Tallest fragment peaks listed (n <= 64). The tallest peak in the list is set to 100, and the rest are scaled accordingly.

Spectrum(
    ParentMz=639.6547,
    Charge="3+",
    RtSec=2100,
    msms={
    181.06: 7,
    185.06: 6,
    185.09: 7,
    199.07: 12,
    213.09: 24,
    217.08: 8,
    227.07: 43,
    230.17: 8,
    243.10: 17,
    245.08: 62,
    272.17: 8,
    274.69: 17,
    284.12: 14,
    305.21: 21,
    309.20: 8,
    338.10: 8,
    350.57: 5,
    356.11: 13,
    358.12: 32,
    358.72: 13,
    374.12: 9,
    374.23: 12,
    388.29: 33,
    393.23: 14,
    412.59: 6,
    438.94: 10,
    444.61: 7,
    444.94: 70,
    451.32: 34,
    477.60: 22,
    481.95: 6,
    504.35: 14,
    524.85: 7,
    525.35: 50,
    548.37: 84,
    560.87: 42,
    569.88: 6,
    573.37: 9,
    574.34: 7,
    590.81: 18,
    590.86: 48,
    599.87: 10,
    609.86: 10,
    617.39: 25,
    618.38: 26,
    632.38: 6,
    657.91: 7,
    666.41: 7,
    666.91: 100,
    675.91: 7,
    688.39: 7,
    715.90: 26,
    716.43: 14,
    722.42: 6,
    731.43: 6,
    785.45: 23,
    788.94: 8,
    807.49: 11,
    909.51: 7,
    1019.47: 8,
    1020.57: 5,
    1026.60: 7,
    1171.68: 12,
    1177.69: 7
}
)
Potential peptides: {"[Acetyl]-AEDEPDAK[TMTpro]S[Phospho]PK[TMTpro]": "99%"}
Modified residues: acetylation on the N-terminus, a TMTpro tag on K8, phosphorylation on S9 and a TMTpro tag on K11
Formula: C67[13C]14H132N15[15N]4O31P
Calculated monoisotopic mass: 1915.9425 Da
Error: -0.1 ppm
Matched intensity: 59%
Cleavages seen: 7 of 10
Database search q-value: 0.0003
Source protein: DNA-binding protein RFX5 (RFX5, P48382)
Location: 2-12
Organism: Homo sapiens
Neutral mass: 1915.942 Da
Order taken from the database: A1-E2, P5-D6, K8-S9
Fragment annotation: 666.91 (y7-H3PO4++) | 548.37 (y2) | 245.08 (int(ED)) | 525.35 (y4-H3PO4++) | 227.07 (int(ED-H2O)) | 560.87 (y5-H3PO4++) | 451.32 (y1) | 358.12 (b3) | 618.38 (y6-H3PO4++) | 715.90 (y7++) | 617.39 (y3-H3PO4) | 213.09 (int(PD)) | 305.21 (intact tag) | 274.69 (y2++) | 243.10 (b2) | 284.12 (int(PDA)) | 504.35 (int(AK[TMTpro])) | 356.11 (int(EDE-H2O)) | 609.86 (y5++) | 374.12 (int(EDE)) | 217.08 (int(ED-CO)) | 788.94 (y9-H3PO4++) | 309.20 (y3-H3PO4++) | 574.34 (y4++) | 185.09 (int(PD-CO)) | 731.43 (y8-H3PO4++)

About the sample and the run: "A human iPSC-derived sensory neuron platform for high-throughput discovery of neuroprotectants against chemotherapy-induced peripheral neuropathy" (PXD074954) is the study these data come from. The sample was obtained from Homo sapiens. Sample details: run type: fraction series; extract: Fe-NTA phosphopeptide enrichment; fraction: 9. Enzyme: trypsin. Note that the data were acquired on Orbitrap Ascend with HCD fragmentation.